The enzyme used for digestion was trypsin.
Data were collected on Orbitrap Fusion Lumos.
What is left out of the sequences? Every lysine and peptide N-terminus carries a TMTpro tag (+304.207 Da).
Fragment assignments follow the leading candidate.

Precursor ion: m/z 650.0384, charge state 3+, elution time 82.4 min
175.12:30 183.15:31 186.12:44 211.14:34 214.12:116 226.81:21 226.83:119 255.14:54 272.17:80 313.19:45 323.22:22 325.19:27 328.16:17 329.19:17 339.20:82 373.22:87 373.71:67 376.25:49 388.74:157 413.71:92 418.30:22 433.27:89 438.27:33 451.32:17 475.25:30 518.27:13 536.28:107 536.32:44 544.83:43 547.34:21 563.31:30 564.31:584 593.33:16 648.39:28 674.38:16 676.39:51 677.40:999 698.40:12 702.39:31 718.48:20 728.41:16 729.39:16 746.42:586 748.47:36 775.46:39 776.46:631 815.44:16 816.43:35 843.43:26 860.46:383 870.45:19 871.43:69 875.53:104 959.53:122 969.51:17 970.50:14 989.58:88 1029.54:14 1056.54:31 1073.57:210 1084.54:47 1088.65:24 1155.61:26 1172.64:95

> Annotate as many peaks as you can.
677.40,b4
776.46,b5
746.42,y6
564.31,b3
860.46,y7
1073.57,y9
959.53,y8
214.12,internal-VN
536.28,y4
875.53,b6
1172.64,y10
433.27,b2
989.58,b7
373.22,y3
272.17,y2
373.71,y6^2
255.14,y2-NH3
376.25,b1
313.19,internal-VVN
536.32,a3
186.12,internal-VN-CO
748.47,a5
211.14,internal-PL
183.15,internal-PL-CO
1056.54,y9-NH3
175.12,y1
475.25,internal-PLYT
325.19,y5^2
1155.61,y10-NH3
843.43,y7-NH3
1088.65,b8
328.16,internal-NVN
728.41,y6-H2O
729.39,y6-NH3
518.27,y4-H2O

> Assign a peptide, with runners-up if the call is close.
AGMIVVNVNPLYTPR [0.99]

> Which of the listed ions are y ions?
y1, y2, y3, y4, y5, y6, y7, y8, y9 and y10.